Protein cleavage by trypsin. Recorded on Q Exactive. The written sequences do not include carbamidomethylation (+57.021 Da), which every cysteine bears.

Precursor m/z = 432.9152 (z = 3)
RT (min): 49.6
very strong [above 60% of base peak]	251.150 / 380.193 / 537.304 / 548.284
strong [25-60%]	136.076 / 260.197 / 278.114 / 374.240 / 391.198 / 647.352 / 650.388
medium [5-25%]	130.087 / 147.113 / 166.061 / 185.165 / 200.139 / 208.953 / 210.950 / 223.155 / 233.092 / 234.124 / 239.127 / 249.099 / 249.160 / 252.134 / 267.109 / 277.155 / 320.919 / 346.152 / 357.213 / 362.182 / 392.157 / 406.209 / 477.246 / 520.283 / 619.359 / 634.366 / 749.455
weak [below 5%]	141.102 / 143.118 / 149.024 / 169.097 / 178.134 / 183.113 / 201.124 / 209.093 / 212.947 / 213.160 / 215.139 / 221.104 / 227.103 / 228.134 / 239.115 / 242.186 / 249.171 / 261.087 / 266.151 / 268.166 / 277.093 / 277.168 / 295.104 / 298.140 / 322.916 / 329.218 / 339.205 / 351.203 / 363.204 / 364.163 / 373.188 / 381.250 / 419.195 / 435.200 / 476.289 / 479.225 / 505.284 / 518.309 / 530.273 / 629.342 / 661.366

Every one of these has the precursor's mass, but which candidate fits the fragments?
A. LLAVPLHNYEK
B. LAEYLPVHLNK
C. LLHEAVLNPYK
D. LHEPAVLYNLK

Chosen: D (LHEPAVLYNLK).

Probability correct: 99%
Ion assignments:
y1-NH3	130.087
imm(Y)	136.076
int. PA-CO	141.102
y1	147.113
int. PA	169.097
int. VL-CO	185.165
int. NL-CO	200.139
int. EP-H2O	209.093
int. VL	213.160
a2	223.155
int. EP	227.103
int. NL	228.134
int. HE-CO	239.115
b4^2	239.127
y2-H2O	242.186
int. HE-H2O	249.099
int. LY-CO	249.160
b2	251.150
y2	260.197
int. HE	267.109
int. PAV	268.166
int. LY	277.155
int. YN	278.114
int. EPA	298.140
int. HEP-H2O	346.152
y3-NH3	357.213
b3-H2O	362.182
int. HEP	364.163
y3	374.240
b3	380.193
int. PAVL	381.250
int. LYN	391.198
int. HEPA	435.200
b4	477.246
b5-H2O	530.273
y4	537.304
b5	548.284
a6	619.359
b6-H2O	629.342
b6	647.352
y5	650.388
y6	749.455